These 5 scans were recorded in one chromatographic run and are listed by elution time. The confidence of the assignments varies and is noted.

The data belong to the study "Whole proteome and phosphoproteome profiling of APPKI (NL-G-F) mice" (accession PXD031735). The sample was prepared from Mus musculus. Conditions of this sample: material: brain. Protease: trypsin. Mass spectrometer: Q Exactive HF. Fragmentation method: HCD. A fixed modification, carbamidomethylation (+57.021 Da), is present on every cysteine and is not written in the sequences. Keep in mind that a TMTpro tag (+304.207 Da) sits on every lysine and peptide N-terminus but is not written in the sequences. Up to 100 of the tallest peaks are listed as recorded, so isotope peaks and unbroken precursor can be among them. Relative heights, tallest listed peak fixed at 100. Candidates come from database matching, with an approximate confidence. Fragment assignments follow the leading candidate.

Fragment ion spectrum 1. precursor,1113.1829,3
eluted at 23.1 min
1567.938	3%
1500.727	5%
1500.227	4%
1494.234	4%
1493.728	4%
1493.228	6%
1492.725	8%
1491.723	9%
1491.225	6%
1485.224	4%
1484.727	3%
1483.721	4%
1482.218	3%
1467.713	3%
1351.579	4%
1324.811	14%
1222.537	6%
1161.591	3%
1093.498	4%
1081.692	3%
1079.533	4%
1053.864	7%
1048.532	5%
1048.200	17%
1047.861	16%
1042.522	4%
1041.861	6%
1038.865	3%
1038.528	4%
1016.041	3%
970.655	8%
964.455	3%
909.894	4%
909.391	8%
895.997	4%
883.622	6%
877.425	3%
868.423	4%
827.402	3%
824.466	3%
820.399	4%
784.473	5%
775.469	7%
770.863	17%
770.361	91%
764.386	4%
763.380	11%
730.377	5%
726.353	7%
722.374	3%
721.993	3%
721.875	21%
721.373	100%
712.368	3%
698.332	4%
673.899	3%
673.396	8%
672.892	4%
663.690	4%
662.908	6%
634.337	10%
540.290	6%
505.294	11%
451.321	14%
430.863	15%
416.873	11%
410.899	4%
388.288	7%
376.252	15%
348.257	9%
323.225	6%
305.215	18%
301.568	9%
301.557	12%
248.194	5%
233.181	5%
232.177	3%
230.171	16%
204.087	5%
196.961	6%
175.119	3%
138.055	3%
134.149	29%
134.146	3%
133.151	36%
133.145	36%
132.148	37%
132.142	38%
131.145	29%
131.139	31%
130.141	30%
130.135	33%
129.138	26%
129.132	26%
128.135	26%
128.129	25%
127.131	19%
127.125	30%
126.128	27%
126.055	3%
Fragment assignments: 126.128 reporter ion | 127.125 reporter ion | 127.131 reporter ion | 128.129 reporter ion | 128.135 reporter ion | 129.132 reporter ion | 129.138 reporter ion | 130.135 reporter ion | 130.141 reporter ion | 131.139 reporter ion | 131.145 reporter ion | 132.142 reporter ion | 132.148 reporter ion | 133.145 reporter ion | 133.151 reporter ion | 134.146 reporter ion | 134.149 reporter ion | 305.215 tag ion | 348.257 a1 | 376.252 b1 | 451.321 y1 | 505.294 b2 | 634.337 b3 | 662.908 y6++ | 763.380 b4 | 764.386 b4 iso1 | 775.469 y8-H3PO4++ | 820.399 b5 | 877.425 b6 | 883.622 y2 | 964.455 b7 | 970.655 y3 | 1081.692 y4-H2O | 1093.498 b8 | 1222.537 b9 | 1324.811 y6 | 1351.579 b10
Putative peptide: AEEEGGSEEEGS(+79.97)DRS(+79.97)PQESKK
Estimated confidence: confident, 99%
Theoretical neutral mass: 3336.5218 Da
Error: +1.5 ppm
Bonds covered: 14 of 20
Species: Mus musculus

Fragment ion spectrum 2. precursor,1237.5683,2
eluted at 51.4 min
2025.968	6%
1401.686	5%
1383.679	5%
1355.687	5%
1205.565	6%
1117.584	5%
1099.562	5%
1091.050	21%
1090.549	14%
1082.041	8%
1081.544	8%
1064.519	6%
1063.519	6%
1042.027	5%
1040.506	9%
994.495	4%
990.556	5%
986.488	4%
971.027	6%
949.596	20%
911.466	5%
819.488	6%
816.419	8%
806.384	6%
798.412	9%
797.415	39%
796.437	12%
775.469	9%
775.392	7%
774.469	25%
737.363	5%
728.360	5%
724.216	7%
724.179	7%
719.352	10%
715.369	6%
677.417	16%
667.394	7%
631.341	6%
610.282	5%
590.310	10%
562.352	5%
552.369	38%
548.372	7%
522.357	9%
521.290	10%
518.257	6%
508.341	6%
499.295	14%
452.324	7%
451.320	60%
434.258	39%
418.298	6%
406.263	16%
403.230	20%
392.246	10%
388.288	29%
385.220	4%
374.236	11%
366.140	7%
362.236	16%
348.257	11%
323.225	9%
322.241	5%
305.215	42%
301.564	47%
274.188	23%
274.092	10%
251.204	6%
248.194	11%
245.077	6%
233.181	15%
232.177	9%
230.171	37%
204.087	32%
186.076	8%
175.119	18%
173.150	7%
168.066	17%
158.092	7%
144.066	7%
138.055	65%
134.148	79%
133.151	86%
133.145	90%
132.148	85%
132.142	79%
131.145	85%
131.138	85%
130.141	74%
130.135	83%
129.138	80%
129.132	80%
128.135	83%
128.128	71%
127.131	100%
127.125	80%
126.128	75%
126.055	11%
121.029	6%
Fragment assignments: 126.128 reporter ion | 127.125 reporter ion | 127.131 reporter ion | 128.128 reporter ion | 128.135 reporter ion | 129.132 reporter ion | 129.138 reporter ion | 130.135 reporter ion | 130.141 reporter ion | 131.138 reporter ion | 131.145 reporter ion | 132.142 reporter ion | 132.148 reporter ion | 133.145 reporter ion | 133.151 reporter ion | 134.148 reporter ion | 305.215 tag ion | 406.263 a1 | 434.258 b1 | 451.320 y1 | 452.324 y1 iso1 | 521.290 b2 | 552.369 y2 | 590.310 b3-H2O | 667.394 y3 | 719.352 b4-H2O | 737.363 b4 | 796.437 y4 | 806.384 b5-H3PO4 | 911.466 y5 | 1040.506 y6 | 1355.687 y9
Putative peptide: ESSES(+79.97)TNTTIEDEDTK
Estimated confidence: likely, 75%
Close rivals: ESSEST(+79.97)NTTIEDEDTK, unlikely, 15%
Species: Mus musculus

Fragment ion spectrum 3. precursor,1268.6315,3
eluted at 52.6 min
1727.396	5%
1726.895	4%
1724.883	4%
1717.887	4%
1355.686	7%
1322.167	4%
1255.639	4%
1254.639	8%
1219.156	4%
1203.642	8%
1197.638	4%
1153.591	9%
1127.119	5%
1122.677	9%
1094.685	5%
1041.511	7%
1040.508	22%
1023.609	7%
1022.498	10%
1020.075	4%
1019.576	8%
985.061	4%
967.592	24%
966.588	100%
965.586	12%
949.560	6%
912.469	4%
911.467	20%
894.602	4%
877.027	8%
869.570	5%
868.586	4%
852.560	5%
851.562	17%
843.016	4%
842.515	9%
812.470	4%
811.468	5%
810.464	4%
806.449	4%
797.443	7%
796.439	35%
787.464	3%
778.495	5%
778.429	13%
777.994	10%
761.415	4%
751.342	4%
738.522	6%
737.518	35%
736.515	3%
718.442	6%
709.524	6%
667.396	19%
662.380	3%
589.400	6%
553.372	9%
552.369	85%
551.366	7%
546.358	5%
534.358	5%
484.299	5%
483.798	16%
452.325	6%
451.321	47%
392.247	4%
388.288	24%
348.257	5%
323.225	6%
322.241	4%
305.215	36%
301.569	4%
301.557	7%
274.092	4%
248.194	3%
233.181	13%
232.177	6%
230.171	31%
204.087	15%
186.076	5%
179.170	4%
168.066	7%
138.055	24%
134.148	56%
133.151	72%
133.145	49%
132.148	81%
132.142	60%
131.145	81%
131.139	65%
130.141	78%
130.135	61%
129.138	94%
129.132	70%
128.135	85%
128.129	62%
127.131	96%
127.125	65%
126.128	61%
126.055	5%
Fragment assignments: 126.128 reporter ion | 127.125 reporter ion | 127.131 reporter ion | 128.129 reporter ion | 128.135 reporter ion | 129.132 reporter ion | 129.138 reporter ion | 130.135 reporter ion | 130.141 reporter ion | 131.139 reporter ion | 131.145 reporter ion | 132.142 reporter ion | 132.148 reporter ion | 133.145 reporter ion | 133.151 reporter ion | 134.148 reporter ion | 305.215 tag ion | 451.321 y1 | 452.325 y1 iso1 | 483.798 b3++ | 484.299 b3++ iso1 | 534.358 y2-H2O | 552.369 y2 | 553.372 y2 iso1 | 589.400 int GVK | 667.396 y3 | 709.524 a1 | 718.442 int GVKE | 737.518 b1 | 738.522 b1 iso1 | 777.994 b6++ | 778.429 y4-H2O | 778.495 b6++ iso1 | 796.439 y4 | 797.443 y4 iso1 | 842.515 b7++ | 843.016 b7++ iso1 | 851.562 b2 | 852.560 b2 iso1 | 877.027 b8-H3PO4++ | 911.467 y5 | 912.469 y5 iso1 | 949.560 b3-NH3 | 966.588 b3 | 967.592 b3 iso1 | 985.061 b10-H3PO4++ | 1022.498 y6-H2O | 1023.609 b4 | 1040.508 y6 | 1041.511 y6 iso1 | 1094.685 a5 | 1122.677 b5 | 1153.591 y7 | 1254.639 y8 | 1255.639 y8 iso1 | 1355.686 y9
Putative peptide: KNDGVKES(+79.97)SES(+79.97)TNTTIEDEDTK
Estimated confidence: probable, 85%
Close rivals: KNDGVKES(+79.97)SEST(+79.97)NTTIEDEDTK, unlikely, 5%
Theoretical neutral mass: 3802.8545 Da
Error: +4.8 ppm
Bonds covered: 16 of 21
Species: Mus musculus

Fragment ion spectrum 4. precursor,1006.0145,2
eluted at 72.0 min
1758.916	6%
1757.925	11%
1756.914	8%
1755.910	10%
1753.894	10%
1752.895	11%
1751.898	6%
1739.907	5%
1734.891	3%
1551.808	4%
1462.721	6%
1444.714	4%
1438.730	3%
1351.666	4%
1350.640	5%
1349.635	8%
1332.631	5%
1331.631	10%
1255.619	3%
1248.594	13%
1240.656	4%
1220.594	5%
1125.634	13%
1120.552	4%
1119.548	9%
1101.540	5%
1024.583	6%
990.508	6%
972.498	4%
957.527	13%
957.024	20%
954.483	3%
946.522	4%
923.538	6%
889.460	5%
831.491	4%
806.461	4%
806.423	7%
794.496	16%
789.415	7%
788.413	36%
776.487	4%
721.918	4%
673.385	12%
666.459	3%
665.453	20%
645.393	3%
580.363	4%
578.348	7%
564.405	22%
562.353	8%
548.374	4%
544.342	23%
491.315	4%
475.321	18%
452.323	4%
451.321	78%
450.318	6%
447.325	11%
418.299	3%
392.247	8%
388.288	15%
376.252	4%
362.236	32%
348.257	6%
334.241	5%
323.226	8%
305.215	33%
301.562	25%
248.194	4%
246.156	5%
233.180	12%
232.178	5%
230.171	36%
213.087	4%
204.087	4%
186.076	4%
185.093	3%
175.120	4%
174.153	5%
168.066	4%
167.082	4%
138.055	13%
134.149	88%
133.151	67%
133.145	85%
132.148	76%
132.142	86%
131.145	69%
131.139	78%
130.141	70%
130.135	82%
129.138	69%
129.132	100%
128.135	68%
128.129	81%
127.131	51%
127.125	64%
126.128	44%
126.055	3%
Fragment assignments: 126.128 reporter ion | 127.125 reporter ion | 127.131 reporter ion | 128.129 reporter ion | 128.135 reporter ion | 129.132 reporter ion | 129.138 reporter ion | 130.135 reporter ion | 130.141 reporter ion | 131.139 reporter ion | 131.145 reporter ion | 132.142 reporter ion | 132.148 reporter ion | 133.145 reporter ion | 133.151 reporter ion | 134.149 reporter ion | 305.215 tag ion | 334.241 a1 | 362.236 b1 | 447.325 a2 | 451.321 y1 | 452.323 y1 iso1 | 475.321 b2 | 544.342 b3-H3PO4 | 564.405 y2 | 665.453 y3 | 666.459 y3 iso1 | 673.385 b4-H3PO4 | 776.487 y4-H2O | 788.413 b5-H3PO4 | 789.415 b5-H3PO4 iso1 | 794.496 y4 | 889.460 b6-H3PO4 | 923.538 y5 | 957.024 prec-H3PO4++ | 957.527 prec-H3PO4++ iso1 | 990.508 b7-H3PO4 | 1024.583 y6 | 1119.548 b8-H3PO4 | 1120.552 b8-H3PO4 iso1 | 1125.634 y7 | 1240.656 y8 | 1248.594 b9-H3PO4 | 1349.635 b10-H3PO4 | 1350.640 b10-H3PO4 iso1 | 1438.730 y10-H3PO4 | 1462.721 b11-H3PO4 | 1551.808 y11-H3PO4
Putative peptide: GLS(+79.97)EDTTEETLK
Estimated confidence: probable, 95%
Theoretical neutral mass: 2010.0055 Da
Error: +4.4 ppm
Bonds covered: 10 of 11
Species: Mus musculus

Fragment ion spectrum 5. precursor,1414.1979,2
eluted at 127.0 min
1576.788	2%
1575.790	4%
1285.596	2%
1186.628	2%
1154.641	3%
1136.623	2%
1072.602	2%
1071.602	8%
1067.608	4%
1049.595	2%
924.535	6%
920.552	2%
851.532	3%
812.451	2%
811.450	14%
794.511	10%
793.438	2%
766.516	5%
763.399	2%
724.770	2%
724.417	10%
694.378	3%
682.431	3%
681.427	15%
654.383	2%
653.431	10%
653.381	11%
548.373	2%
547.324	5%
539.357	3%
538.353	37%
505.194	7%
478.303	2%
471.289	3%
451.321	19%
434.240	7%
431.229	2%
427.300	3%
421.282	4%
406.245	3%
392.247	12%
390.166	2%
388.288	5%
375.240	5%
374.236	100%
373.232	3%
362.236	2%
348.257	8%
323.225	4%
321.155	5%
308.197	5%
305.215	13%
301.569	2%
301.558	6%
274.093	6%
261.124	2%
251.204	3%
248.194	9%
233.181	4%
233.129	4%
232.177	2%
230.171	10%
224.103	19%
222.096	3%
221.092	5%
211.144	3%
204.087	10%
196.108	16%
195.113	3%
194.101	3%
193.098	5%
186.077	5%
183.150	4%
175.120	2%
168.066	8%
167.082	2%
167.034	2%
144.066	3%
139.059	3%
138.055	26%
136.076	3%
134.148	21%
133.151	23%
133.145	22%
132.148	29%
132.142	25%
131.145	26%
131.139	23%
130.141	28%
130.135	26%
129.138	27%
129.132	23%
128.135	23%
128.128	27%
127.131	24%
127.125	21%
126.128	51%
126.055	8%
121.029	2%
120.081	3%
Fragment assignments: 120.081 imm F | 126.128 reporter ion | 127.125 reporter ion | 127.131 reporter ion | 128.128 reporter ion | 128.135 reporter ion | 129.132 reporter ion | 129.138 reporter ion | 130.135 reporter ion | 130.141 reporter ion | 131.139 reporter ion | 131.145 reporter ion | 132.142 reporter ion | 132.148 reporter ion | 133.145 reporter ion | 133.151 reporter ion | 134.148 reporter ion | 136.076 imm Y | 305.215 tag ion | 308.197 int PPL | 390.166 int PYE | 421.282 int PPLL | 451.321 y1 | 471.289 b2-H3PO4 | 478.303 int PPLLG | 505.194 int PYED | 538.353 y2 | 539.357 y2 iso1 | 653.381 y3 | 654.383 y3 iso1 | 681.427 b4-H3PO4 | 682.431 b4-H3PO4 iso1 | 724.417 y4 | 793.438 y5-H2O | 794.511 b5-H3PO4 | 811.450 y5 | 812.451 y5 iso1 | 851.532 b6-H3PO4 | 924.535 y6 | 1067.608 b8-H3PO4 | 1071.602 y7 | 1072.602 y7 iso1 | 1154.641 b9-H3PO4 | 1186.628 y8 | 1575.790 y11 | 1576.788 y11 iso1
Putative peptide: S(+79.97)PPLLGSESPYEDFLSADSK
Estimated confidence: likely, 65%
Close rivals: SPPLLGS(+79.97)ESPYEDFLSADSK, unlikely, 30%; SPPLLGSES(+79.97)PYEDFLSADSK, unlikely, 5%
Species: Mus musculus